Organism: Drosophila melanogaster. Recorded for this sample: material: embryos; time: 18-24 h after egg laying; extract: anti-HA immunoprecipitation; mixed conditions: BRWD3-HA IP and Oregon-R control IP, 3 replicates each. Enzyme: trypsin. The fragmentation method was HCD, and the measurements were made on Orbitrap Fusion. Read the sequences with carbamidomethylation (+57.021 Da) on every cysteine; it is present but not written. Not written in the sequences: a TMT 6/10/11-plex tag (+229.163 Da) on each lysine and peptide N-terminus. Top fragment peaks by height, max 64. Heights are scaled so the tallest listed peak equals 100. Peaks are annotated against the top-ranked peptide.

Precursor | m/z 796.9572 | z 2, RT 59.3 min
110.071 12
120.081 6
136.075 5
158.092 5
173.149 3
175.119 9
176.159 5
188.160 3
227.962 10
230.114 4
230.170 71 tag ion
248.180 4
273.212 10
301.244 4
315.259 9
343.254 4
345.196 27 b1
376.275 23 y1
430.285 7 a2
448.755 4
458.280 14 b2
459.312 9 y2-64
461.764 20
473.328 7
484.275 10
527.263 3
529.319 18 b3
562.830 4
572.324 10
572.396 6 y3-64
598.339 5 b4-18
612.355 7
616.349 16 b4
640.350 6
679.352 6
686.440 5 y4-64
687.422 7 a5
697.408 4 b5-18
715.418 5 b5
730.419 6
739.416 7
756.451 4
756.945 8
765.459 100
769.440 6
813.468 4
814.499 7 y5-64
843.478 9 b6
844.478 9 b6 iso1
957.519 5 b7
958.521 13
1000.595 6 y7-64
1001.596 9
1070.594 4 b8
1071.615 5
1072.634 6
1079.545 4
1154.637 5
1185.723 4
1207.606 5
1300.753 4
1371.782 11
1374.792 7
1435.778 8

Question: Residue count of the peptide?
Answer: A total of 10 residues.

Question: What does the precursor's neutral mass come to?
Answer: That works out to 1591.900 Da: (m/z − 1.00728) × 2.

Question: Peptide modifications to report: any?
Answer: Yes, oxidation on M9.

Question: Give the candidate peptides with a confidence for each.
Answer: DLASVQNLM(+15.99)K [99%]